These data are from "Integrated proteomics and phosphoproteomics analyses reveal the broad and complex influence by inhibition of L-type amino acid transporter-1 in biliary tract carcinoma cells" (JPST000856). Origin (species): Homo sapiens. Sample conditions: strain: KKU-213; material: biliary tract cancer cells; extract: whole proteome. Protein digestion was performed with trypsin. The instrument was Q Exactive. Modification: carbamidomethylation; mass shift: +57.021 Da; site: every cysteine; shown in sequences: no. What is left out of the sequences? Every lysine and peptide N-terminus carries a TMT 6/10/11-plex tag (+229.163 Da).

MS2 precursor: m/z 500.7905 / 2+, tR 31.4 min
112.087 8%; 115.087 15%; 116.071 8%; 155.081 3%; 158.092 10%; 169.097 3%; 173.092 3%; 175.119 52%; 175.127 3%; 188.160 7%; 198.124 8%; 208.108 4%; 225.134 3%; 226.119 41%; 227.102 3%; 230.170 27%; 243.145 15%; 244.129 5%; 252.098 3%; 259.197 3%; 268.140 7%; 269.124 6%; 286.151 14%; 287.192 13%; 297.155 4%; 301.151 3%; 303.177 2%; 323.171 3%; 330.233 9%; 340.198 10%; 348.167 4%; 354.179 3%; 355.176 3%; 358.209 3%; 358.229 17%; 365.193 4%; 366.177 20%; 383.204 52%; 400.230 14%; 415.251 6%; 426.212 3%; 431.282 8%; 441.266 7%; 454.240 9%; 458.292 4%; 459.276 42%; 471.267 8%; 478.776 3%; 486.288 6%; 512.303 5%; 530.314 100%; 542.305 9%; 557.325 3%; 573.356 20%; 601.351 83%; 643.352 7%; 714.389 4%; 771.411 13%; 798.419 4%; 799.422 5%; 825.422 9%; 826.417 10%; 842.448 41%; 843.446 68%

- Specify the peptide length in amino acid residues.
  8 residues long.

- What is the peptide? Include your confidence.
  1. GATAAPQR: 99%

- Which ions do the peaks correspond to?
  530.31: b4+
601.35: b5+
383.20: y3-NH3+
175.12: y1+
459.28: b3+
226.12: int(PQ)
230.17: whole tag
573.36: a5+
358.23: b2+
400.23: y3+
286.15: y2-NH3+
287.19: b1+
158.09: y1-NH3+
542.31: y5+
454.24: y4-NH3+
330.23: a2+
112.09: Imm-R-NH3
471.27: y4+
198.12: int(PQ-CO)
431.28: a3+
643.35: y6+
441.27: b3-H2O+
512.30: b4-H2O+
244.13: int(ATA)
714.39: y7+
297.16: int(APQ)
155.08: int(AT-H2O)
259.20: a1+
173.09: int(AT)
169.10: int(AP)
303.18: y2+

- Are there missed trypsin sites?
  There are none.

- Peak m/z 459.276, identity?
  m/z 459.276 represents b3+, namely the first 3 residues (GAT), charge 1+.

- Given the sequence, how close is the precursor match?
  The m/z calculates to 500.7905, so the error is 0.0 ppm.